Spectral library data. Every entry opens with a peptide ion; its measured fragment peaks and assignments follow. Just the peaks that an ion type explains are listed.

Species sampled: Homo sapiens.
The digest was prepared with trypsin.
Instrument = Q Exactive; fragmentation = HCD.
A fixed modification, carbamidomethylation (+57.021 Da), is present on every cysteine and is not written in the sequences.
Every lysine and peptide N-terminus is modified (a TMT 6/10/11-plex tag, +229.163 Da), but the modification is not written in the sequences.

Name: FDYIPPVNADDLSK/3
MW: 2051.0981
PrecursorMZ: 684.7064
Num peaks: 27
120.081 12 immonium F
136.076 6 immonium Y
158.093 7 NA-CO internal
169.134 9 PV-CO internal
186.087 7 NA internal
195.113 5 PP internal
197.129 6 PV internal
230.170 45 cleaved tag
294.182 10 PPV internal
311.172 8 PVN internal
376.276 50 y1
377.240 6 b1
408.224 17 PPVN internal
463.308 61 y2
479.262 6 PPVNA internal
492.266 76 b2
576.393 24 y3
594.288 6 PPVNAD internal
627.335 19 a3
642.854 7 y10 2+
655.330 100 b3
691.419 18 y4
740.419 22 a4
768.414 91 b4
806.448 16 y5
877.486 7 y6
991.527 10 y7
Probability correct: 99%

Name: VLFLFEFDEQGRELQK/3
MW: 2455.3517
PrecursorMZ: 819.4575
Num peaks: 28
120.081 27 immonium F
230.170 100 cleaved tag
233.165 10 LF-CO internal
261.160 12 LF internal
301.244 30 a1
329.239 50 b1
376.276 37 y1
414.328 5 a2
442.323 30 b2
504.335 13 y2
544.325 13 y7 2+
561.396 8 a3
589.392 31 b3
608.847 33 y8 2+
617.419 13 y3
702.475 25 b4
739.894 7 y10 2+
740.396 7 y10 2+ isotope
746.464 11 y4
849.544 12 b5
934.489 6 y13 2+
978.588 14 b6
1008.023 7 y14 2+
1008.526 11 y14 2+ isotope
1064.567 14 y15 2+
1216.687 6 y8
1240.681 6 b8
1241.691 9 b8 isotope
Probability correct: 99%

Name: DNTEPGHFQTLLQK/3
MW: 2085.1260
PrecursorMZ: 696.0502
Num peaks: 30
120.081 10 immonium F
230.170 43 cleaved tag
276.134 7 FQ internal
285.135 7 HF internal
292.140 11 PGH internal
345.196 9 b1
376.276 44 y1
459.241 9 b2
487.308 13 y2-NH3
490.735 58 b7 2+
504.335 50 y2
532.292 9 a3
560.288 22 b3
564.270 19 b8 2+
617.419 51 y3
628.297 11 b9 2+
661.339 18 a4
669.817 27 b10-H2O 2+
689.331 100 b4
730.503 26 y4
786.385 11 b5
815.408 10 a6
825.394 5 b6-H2O
831.551 32 y5
843.405 90 b6
942.583 10 y6-NH3
952.469 8 a7
959.607 15 y6
980.464 13 b7
1106.675 11 y7
Probability correct: 99%

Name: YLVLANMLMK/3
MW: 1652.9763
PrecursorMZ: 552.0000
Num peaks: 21
185.129 1 LA internal
186.087 6 AN internal
218.095 2 NM-CO internal
230.170 25 cleaved tag
246.091 2 NM internal
365.238 4 a1
376.275 48 y1
393.233 18 b1
478.323 4 a2
506.317 44 b2
507.316 100 y2
577.392 6 a3
605.386 79 b3
620.400 33 y3
690.476 2 a4
718.470 44 b4
751.445 3 y4
789.507 37 b5
875.555 9 a6
903.550 32 b6
1034.590 2 b7
Probability correct: 99%

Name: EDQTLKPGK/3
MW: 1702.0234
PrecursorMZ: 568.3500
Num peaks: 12
230.170 100 cleaved tag
331.218 13 a1
359.213 12 b1
376.275 29 y1
433.296 8 y2
474.239 39 b2
530.350 93 y3
587.347 36 b6 2+
602.299 4 b3
615.402 9 y7 2+
703.346 11 b4
816.427 12 b5
Probability correct: 99%

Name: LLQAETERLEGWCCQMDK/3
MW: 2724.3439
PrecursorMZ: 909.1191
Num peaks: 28
159.092 8 immonium W
230.170 100 cleaved tag
315.259 24 a1
343.254 44 b1
376.276 68 y1
456.338 22 b2
491.303 16 y2
556.402 5 a3
584.397 22 b3
585.837 6 b8 2+
622.343 13 y3
655.434 12 b4
706.900 9 b10 2+
750.401 9 y4
784.477 15 b5
856.398 9 y11 2+
885.523 6 b6
1014.569 6 b7
1052.520 5 b15 2+
1070.460 10 y6
1071.478 9 y15 2+
1127.003 5 y16-NH3 2+
1135.505 5 y16 2+
1153.643 10 b8-NH3
1175.544 22 b17 2+
1192.054 14 y17 2+
1313.564 13 y8
1395.766 5 b10-NH3
Probability correct: 99%